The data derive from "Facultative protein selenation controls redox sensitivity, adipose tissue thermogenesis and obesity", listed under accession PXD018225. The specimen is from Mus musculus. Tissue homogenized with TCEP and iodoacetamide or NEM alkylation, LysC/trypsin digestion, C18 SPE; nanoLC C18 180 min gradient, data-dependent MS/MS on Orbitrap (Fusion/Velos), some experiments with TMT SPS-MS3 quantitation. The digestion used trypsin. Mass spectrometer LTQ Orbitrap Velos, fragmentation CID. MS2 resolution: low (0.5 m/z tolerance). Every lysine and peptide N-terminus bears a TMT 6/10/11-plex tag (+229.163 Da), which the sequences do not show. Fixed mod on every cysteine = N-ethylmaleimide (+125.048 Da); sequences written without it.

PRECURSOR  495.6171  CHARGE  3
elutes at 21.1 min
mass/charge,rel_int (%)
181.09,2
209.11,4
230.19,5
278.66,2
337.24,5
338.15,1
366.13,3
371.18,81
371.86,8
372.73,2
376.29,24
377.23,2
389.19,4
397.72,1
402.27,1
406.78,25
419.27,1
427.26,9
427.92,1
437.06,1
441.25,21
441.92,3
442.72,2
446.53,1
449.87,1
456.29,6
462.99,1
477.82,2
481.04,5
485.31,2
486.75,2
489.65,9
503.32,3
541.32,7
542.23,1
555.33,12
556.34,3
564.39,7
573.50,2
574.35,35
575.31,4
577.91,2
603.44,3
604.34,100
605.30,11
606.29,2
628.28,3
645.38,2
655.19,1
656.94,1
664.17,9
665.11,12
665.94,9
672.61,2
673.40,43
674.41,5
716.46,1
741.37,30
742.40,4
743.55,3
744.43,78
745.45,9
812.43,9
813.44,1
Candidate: TATAVAHCK (99%)
Molecular formula: C59[13C]8H111N15[15N]2O18S
Monoisotopic mass: 1483.8223 Da
Bond coverage: 7 of 8
Protein: Small ribosomal subunit protein uS9 (Rps16, P14131)
Taxon: Mus musculus
Observed mass: 1483.829 Da
Order not shown by the fragments: A2-T3
Annotated peaks: b4-H2O^2+ (278.66), b5^2+ (337.24), y3^2+ (371.18), y1 (376.29), y1 iso1 (377.23), y4^2+ (406.78), b7^2+ (441.25), y5^2+ (456.29), parent-H2O^3+ (489.65), b3 (503.32), b8^2+ (555.33), b4 (574.35), b4 iso1 (575.31), y8^2+ (577.91), y2 (604.34), y2 iso1 (605.30), b5 (673.40), b5 iso1 (674.41), y3 (741.37), y3 iso1 (742.40), b6 (744.43), b6 iso1 (745.45), y4 (812.43), y4 iso1 (813.44)